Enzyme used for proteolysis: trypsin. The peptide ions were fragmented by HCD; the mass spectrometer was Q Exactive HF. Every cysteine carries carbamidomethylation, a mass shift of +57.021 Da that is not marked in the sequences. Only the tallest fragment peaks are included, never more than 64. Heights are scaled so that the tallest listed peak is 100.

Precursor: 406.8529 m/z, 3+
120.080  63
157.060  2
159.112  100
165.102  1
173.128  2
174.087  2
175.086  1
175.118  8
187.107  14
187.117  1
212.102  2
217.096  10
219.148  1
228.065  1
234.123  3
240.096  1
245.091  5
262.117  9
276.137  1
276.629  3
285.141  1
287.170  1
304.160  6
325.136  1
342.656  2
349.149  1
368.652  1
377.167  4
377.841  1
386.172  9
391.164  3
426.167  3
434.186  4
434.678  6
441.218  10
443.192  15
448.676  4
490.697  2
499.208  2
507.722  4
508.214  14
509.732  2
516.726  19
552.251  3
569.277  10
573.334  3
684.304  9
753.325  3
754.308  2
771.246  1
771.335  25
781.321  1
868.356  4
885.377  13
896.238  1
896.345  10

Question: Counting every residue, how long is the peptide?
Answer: A total of 10 residues.

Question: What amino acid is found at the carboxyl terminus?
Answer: It is arginine (R).

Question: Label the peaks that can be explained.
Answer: 175.12 -> y1 +R | 304.16 -> y2 +E | 441.22 -> y3 +H | 569.28 -> y4 +Q | 285.14 -> y4^2+ | 684.30 -> y5 +D | 342.66 -> y5^2+ | 771.34 -> y6 +S | 386.17 -> y6^2+ | 885.38 -> y7 +N | 443.19 -> y7^2+ | 516.73 -> y8^2+ +F | 377.84 -> y9^3+ +V | 187.11 -> b2 +SV | 552.25 -> y4-NH3 | 276.14 -> y4-H2O^2+ | 276.63 -> y4-NH3^2+ | 753.33 -> y6-H2O | 754.31 -> y6-NH3 | 377.17 -> y6-H2O^2+ | 868.36 -> y7-NH3 | 434.19 -> y7-H2O^2+ | 434.68 -> y7-NH3^2+ | 507.72 -> y8-H2O^2+ | 508.21 -> y8-NH3^2+ | 159.11 -> a2 | 234.12 -> internal FN-CO | 262.12 -> internal FN | 349.15 -> internal FNS | 120.08 -> F immonium

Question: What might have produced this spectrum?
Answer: SVFNSDQHER
Probability: 0.99